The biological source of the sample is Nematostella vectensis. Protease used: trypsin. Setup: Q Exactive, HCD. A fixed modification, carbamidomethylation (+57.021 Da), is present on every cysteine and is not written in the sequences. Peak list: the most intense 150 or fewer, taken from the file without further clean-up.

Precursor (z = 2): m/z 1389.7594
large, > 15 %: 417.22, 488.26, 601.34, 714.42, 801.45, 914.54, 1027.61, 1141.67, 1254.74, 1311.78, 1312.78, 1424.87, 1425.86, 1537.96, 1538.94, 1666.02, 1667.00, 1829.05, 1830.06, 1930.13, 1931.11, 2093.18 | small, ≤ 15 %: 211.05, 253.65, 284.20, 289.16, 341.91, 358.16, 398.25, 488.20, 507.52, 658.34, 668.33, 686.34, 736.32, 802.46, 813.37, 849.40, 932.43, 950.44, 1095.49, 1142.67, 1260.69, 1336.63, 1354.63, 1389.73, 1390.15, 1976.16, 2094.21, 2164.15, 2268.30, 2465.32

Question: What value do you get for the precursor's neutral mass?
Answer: With 1.00728 as the proton mass, (m/z − 1.00728) × 2 = 2777.504 Da.

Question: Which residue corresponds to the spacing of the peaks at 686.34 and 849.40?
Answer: It works out to 163.06, which fits tyrosine (Y) (residue mass 163.06).

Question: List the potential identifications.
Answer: GILEDSAYTYQLLGLNLLSLLAQNR
Reliability: confident

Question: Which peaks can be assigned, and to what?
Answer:
y2 289.16
y3 417.22
y4 488.26
y5 601.34
y6 714.42
y7 801.45
y8 914.54
y9 1027.61
y10 1141.67
y11 1254.74
y12 1311.78
y13 1424.87
y14 1537.96
y15 1666.02
y16 1829.05
y17 1930.13
y18 2093.18
b3 284.20
b7 686.34
b8 849.40
b9 950.44
b12 1354.63
b7-H2O 668.33
b9-H2O 932.43
b10-H2O 1095.49
b12-H2O 1336.63
a7 658.34
int(LED) 358.16
y7 M+1 802.46
y10 M+1 1142.67
y12 M+1 1312.78
y16 M+1 1830.06

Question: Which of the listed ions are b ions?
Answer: b3, b7, b8, b9 and b12.

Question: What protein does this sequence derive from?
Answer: 26S proteasome non-ATPase regulatory subunit 8 (NEMVEDRAFT_v1g190193, A7SIL7), residues 98 to 122.